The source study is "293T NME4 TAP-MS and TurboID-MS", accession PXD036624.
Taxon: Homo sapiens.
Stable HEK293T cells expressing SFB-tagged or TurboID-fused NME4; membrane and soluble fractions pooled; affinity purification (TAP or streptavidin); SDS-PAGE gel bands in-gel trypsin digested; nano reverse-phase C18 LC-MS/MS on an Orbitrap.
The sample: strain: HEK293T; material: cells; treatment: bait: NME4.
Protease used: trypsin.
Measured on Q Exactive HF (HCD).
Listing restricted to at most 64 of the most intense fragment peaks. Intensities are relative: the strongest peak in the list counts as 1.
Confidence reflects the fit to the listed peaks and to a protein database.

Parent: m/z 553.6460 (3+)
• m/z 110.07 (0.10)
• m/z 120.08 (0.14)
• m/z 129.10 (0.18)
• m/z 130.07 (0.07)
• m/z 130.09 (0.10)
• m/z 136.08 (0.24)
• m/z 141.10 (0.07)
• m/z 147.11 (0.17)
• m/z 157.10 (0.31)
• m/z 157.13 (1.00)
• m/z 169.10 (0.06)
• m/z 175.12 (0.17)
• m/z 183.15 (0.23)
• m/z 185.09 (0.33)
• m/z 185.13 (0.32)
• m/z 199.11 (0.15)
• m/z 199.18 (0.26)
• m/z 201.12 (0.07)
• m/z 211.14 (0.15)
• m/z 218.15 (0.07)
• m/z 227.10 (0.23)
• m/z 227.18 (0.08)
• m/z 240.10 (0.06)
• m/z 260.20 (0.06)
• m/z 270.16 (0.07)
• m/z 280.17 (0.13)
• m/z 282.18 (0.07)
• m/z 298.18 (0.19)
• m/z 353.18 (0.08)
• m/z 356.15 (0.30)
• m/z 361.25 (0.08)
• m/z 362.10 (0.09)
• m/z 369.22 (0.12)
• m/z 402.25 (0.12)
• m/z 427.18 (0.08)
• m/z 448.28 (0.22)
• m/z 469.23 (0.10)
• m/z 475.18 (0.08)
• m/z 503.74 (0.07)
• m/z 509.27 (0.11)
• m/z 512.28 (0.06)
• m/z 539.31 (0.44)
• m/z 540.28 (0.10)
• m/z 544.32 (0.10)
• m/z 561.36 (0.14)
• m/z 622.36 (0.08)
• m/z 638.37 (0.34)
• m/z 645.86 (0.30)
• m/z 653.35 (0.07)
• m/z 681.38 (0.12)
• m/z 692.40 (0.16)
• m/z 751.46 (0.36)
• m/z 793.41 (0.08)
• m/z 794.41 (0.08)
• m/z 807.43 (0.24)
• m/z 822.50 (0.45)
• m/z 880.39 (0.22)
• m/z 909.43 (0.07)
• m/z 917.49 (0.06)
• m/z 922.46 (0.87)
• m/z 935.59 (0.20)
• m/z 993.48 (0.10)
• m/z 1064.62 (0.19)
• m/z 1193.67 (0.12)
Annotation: y1 +R at 175.12; y3 +NL at 402.25; y4 +H at 539.31; y4^2+ at 270.16; y5 +V at 638.37; y6 +L at 751.46; y7 +A at 822.50; y8 +L at 935.59; y9 +E at 1064.62; y10 +E at 1193.67; y11^2+ +P at 645.86; y12^2+ +A at 681.38; b2 +SP at 185.09; b3 +I at 298.18; b4 +A at 369.22; b3-H2O at 280.17; a2 at 157.10; int. PIA at 282.18; int. PEE at 356.15; int. APEE at 427.18; int. PEEL at 469.23; int. PEELAL at 653.35; immonium H at 110.07
Ranked matches:
1. SPIAPEELALVHNLR (prob. 99%)
Elemental formula: C74H123N21O22
Calculated monoisotopic mass: 1657.9152 Da
Cleavages seen: 12 of 14
Taxon: Homo sapiens
Neutral mass: 1657.916 Da
Residues the ladder does not order: S1-P2, N13-L14
Further peaks fit a co-eluting peptide: ALDDMISTLK, 2+, precursor 553.79. Ions: y1 at 147.11; b2 at 185.13; y2 at 260.20; y3 at 361.25; y4 at 448.28; y5 at 561.36; y6 at 692.40; y7 at 807.43; y8 at 922.46